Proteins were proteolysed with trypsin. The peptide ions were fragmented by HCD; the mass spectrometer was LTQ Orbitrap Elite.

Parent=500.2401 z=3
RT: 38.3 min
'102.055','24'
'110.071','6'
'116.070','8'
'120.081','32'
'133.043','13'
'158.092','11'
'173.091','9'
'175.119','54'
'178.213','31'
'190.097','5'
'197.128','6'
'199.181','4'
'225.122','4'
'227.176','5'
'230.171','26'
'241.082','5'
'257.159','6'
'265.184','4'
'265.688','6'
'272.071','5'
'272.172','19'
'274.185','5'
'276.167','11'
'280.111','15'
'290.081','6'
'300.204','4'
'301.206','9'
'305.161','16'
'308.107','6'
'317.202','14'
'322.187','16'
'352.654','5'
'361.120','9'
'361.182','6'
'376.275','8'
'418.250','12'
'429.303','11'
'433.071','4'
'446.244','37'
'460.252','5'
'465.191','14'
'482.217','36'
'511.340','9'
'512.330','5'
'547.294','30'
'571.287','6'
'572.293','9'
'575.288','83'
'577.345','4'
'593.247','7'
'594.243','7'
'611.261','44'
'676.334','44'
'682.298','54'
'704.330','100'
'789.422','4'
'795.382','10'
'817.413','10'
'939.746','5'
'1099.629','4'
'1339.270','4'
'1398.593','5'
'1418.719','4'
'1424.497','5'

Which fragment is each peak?
175.119 [y1] | 322.187 [y2] | 482.217 [y3] | 611.261 [y4] | 682.298 [y5] | 795.382 [y6] | 317.202 [b1] | 446.244 [b2] | 575.288 [b3] | 704.330 [b4] | 817.413 [b5] | 158.092 [y1-NH3] | 305.161 [y2-NH3] | 465.191 [y3-NH3] | 593.247 [y4-H2O] | 418.250 [a2] | 547.294 [a3] | 676.334 [a4] | 789.422 [a5] | 272.071 [EC(+57.02)-H2O internal] | 280.111 [C(+57.02)F-CO internal] | 290.081 [EC(+57.02) internal] | 308.107 [C(+57.02)F internal] | 361.120 [AEC(+57.02) internal] | 102.055 [imm(E)] | 120.081 [imm(F)] | 133.043 [imm(C(cam))] | 230.171 [intact tag]

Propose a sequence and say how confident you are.
(+229.16)-SEEELAEC(+57.02)FR
Conf.: 99%
Other possibilities: none in contention